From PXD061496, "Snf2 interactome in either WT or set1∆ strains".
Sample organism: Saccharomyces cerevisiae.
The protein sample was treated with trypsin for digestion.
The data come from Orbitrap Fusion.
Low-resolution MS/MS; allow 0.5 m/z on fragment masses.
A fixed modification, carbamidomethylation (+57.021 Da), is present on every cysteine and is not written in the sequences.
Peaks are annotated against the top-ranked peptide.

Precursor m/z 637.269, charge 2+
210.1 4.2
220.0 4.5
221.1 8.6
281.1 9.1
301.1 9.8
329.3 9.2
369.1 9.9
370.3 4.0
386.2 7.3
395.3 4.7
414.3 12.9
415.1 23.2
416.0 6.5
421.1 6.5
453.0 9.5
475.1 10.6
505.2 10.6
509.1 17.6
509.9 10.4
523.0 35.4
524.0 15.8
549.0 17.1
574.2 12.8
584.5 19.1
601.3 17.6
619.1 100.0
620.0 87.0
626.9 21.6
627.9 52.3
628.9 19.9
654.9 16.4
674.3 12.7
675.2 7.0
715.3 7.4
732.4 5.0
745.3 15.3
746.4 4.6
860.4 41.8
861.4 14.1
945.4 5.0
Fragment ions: 301.1 b(3), 329.3 y(3), 386.2 a(4), 414.3 b(4), 627.9 parent-H2O++, 674.3 y(6), 675.2 y(6) M+1, 715.3 b(7), 745.3 y(7), 746.4 y(7) M+1, 860.4 y(8), 861.4 y(8) M+1, 945.4 b(9)
Peptide call: GENIDADN(deam)DGPR
Confidence in the match: 0.95
Calculated monoisotopic mass: 1272.5218 Da | Bonds covered: 6 of 11 | From protein: Transcription regulatory protein SNF2 (SNF2, P22082) | Protein positions: 1406-1417 | Taxon: Saccharomyces cerevisiae | Observed mass: 1272.523 Da